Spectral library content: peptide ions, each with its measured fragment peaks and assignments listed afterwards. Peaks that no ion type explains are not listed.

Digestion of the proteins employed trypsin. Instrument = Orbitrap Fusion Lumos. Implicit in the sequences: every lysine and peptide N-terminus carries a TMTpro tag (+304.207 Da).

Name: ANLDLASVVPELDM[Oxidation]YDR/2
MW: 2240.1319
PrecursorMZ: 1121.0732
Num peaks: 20
175.118 27 y1
348.258 13 a1
376.252 46 b1
490.295 25 b2
536.244 57 y4-CH4SO
600.244 21 y4
603.376 25 b3
718.405 100 b4
831.494 31 b5
902.530 29 b6
989.559 44 b7
990.454 39 y8-CH4SO
1054.460 21 y8
1070.610 31 b8-H2O
1088.632 21 b8
1187.689 39 b9
1275.625 25 y11-CH4SO
1346.665 17 y12-CH4SO
1459.749 32 y13-CH4SO
1460.751 44 y13-CH4SO M+1
Match confidence: very high, 99%

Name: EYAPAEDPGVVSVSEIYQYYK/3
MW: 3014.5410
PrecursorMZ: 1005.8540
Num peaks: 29
155.081 8 int(PG)
254.150 9 int(PGV)
270.109 6 int(DPG)
292.130 7 int(YQ)
298.140 4 int(PAE)
330.166 5 int(SEI)
353.218 6 int(PGVV)
405.214 5 int(IYQ)
413.166 18 int(PAED)
434.256 6 b1
440.250 4 int(PGVVS)
451.320 32 y1
567.241 6 int(PAEDPG)
597.322 10 b2
614.383 42 y2
668.357 65 b3
777.445 36 y3
836.449 13 b5
888.473 7 y4-NH3
905.501 12 y4
965.488 31 b6
1068.568 25 y5
1080.516 100 b7
1181.652 8 y6
1234.592 15 b9
1333.660 14 b10
1397.733 8 y8
1432.725 7 b11
1583.821 3 y10
Match confidence: very high, 99%

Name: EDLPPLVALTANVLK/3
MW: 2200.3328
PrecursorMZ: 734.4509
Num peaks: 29
214.118 2 int(NV)
215.139 3 int(LT)
268.165 5 int(ALT-H2O)
286.176 2 int(ALT)
287.134 2 int(TAN)
305.214 3 whole tag
308.197 7 int(LPP)
386.201 2 int(TANV)
407.265 8 int(PPLV)
451.319 45 y1
478.302 6 int(PPLVA)
549.283 20 b2
564.403 84 y2
634.370 2 a3
644.358 3 b3-H2O
662.367 100 b3
663.470 12 y3
759.418 7 b4
760.491 2 y4-NH3
777.513 21 y4
831.529 2 y5-NH3
848.551 13 y5
932.576 3 y6-NH3
949.602 11 y6
969.555 56 b6
1062.680 3 y7
1068.623 17 b7
1139.662 16 b8
1252.741 3 b9
Match confidence: very high, 99%

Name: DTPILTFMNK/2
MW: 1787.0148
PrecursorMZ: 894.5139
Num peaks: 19
305.214 37 whole tag
420.241 100 b1
451.319 41 y1
493.293 28 a2
521.289 58 b2
565.361 40 y2
696.405 33 y3
703.429 23 a4
731.425 48 b4
843.473 27 y4
844.507 36 b5
886.010 15 p-NH3++
927.542 13 b6-H2O
944.512 42 y5
945.521 46 y5 M+1
1057.607 30 y6
1074.622 8 b7-H2O
1223.662 6 b8
1267.742 14 y8
Match confidence: very high, 99%

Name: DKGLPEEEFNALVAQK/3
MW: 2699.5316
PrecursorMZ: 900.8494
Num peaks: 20
305.214 14 whole tag
420.242 25 b1
451.318 68 y1
511.828 41 b4++
562.353 17 y2-NH3
579.377 40 y2
624.870 14 b6++
650.414 84 y3
689.397 18 b7++
749.482 50 y4
753.916 56 b8++
827.448 23 b9++
862.574 13 y5
884.473 62 b10++
884.971 100 b10++ M+1
919.994 71 b11++
933.603 14 y6
976.534 26 b12++
1022.651 34 b4
1061.583 9 b14++
Match confidence: very high, 99%